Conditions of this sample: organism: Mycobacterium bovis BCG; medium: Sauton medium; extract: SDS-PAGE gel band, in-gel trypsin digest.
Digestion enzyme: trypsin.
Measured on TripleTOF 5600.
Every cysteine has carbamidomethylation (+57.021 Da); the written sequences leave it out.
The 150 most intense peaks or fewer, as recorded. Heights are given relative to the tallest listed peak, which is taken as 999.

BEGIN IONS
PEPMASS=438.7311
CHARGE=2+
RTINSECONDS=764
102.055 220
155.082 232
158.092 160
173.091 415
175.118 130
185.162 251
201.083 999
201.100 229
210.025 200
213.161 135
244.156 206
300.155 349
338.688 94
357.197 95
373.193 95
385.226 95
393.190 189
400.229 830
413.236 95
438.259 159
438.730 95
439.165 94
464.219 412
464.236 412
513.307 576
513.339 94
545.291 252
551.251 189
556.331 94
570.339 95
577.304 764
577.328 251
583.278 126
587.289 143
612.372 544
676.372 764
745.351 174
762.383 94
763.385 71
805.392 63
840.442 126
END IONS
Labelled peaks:
175.118 → y1 +R
393.190 → y3 +AM[+15.9949]
464.236 → y4 +A
577.304 → y5 +L
676.372 → y6 +V
338.688 → y6++
805.392 → y7 +E
201.083 → b2 +AE
300.155 → b3 +V
413.236 → b4 +L
158.092 → y1-NH3
400.229 → y4-CH4SO
513.307 → y5-CH4SO
612.372 → y6-CH4SO
173.091 → a2
438.730 → precursor++
185.162 → internal VL-CO
213.161 → internal VL
102.055 → imm. E
Top candidate: AEVLAAM[+15.9949]R
Confidence: confident
Lower-ranked matches: none
PTMs: oxidation on M7
Molecular formula: C36H65N11O12S
Precursor mass error: -6.7 ppm
Observed mass: 875.448 Da
Residues whose order the peaks leave open: A6-M7